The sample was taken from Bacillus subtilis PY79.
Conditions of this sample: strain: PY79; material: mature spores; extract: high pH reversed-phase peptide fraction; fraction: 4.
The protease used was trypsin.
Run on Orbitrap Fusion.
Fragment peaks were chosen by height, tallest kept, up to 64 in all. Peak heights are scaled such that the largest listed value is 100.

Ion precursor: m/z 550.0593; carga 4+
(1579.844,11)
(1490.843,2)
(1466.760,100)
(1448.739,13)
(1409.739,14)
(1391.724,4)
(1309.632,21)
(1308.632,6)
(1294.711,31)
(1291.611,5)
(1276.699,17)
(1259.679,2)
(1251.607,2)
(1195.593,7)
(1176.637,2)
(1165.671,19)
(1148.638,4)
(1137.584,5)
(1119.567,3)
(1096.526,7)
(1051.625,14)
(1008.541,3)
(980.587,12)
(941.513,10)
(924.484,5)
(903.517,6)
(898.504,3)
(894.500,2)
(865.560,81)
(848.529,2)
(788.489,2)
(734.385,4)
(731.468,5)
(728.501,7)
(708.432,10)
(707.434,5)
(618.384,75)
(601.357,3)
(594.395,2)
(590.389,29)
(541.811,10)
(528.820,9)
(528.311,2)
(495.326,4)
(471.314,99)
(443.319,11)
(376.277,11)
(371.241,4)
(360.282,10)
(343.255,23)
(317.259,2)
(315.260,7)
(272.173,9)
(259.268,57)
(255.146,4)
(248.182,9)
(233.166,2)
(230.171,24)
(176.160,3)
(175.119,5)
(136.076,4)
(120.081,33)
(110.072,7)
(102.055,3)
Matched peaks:
y1 +R: 175.119
y2 +P: 272.173
y3 +V: 371.241
y4 +K(tmt): 728.501
y5 +H: 865.560
y6 +D: 980.587
y7 +A: 1051.625
y8 +N: 1165.671
y9 +E: 1294.711
y10 +D: 1409.739
y11 +G: 1466.760
y12 +I: 1579.844
b1 +(tmt)-L: 343.255
b2 +Q: 471.314
b3 +F: 618.384
b4 +I: 731.468
b5 +G: 788.489
b6 +D: 903.517
y2-NH3: 255.146
y5-NH3: 848.529
y8-NH3: 1148.638
y9-H2O: 1276.699
y10-H2O: 1391.724
y11-H2O: 1448.739
b3-NH3: 601.357
a1: 315.260
a2: 443.319
a3: 590.389
int. HK(tmt): 495.326
int. HK(tmt)V: 594.395
imm(E): 102.055
imm(H): 110.072
imm(F): 120.081
cleaved tag: 230.171
Proposed peptide: (tmt)-LQFIGDENADHK(tmt)VPR - 99%
PTMs: a TMT 6/10/11-plex tag on the N-terminus and a TMT 6/10/11-plex tag on K12
Molecular formula: C92[13C]8H159N25[15N]2O28
Precursor error: +1.1 ppm
Share of listed intensity explained: 75%
Bonds covered: 14 of 14
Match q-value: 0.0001
Precursor neutral mass: 2196.208 Da